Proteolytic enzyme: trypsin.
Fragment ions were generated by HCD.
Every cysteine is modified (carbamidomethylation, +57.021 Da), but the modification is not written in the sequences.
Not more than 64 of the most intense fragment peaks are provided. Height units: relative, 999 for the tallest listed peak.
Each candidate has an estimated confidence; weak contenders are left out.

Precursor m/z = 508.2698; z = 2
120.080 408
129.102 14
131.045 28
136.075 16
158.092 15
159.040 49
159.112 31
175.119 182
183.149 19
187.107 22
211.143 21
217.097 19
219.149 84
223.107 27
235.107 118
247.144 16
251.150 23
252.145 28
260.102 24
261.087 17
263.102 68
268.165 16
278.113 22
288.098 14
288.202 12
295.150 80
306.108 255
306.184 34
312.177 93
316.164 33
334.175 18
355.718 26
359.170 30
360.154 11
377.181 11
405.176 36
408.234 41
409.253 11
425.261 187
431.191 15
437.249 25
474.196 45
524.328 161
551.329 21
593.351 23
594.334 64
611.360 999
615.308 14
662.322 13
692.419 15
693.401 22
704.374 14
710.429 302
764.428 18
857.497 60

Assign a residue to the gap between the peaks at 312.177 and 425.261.
The spacing comes out at 113.084. That corresponds to leucine or isoleucine (L/I), residue mass 113.084.

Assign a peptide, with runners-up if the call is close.
1) [Carbamyl]-DFVSVLHR: firm

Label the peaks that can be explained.
* 611.36 = y5
* 120.08 = immonium F
* 710.43 = y6
* 306.11 = b2
* 425.26 = y3
* 175.12 = y1
* 524.33 = y4
* 312.18 = y2
* 219.15 = int(FV-CO)
* 295.15 = y2-NH3
* 594.33 = y5-NH3
* 857.50 = y7
* 159.04 = b1
* 474.20 = b4-H2O
* 408.23 = y3-NH3
* 405.18 = b3
* 306.18 = y5++
* 316.16 = int(FVS-H2O)
* 159.11 = int(VS-CO)
* 131.05 = a1
* 355.72 = y6++
* 437.25 = int(SVLH)
* 251.15 = int(LH)
* 593.35 = y5-H2O
* 693.40 = y6-NH3
* 187.11 = int(VS)
* 278.11 = a2
* 334.18 = int(FVS)
* 247.14 = int(FV)
* 158.09 = y1-NH3
* 692.42 = y6-H2O
* 288.10 = b2-H2O
* 377.18 = a3

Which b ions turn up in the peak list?
b1, b2 and b3.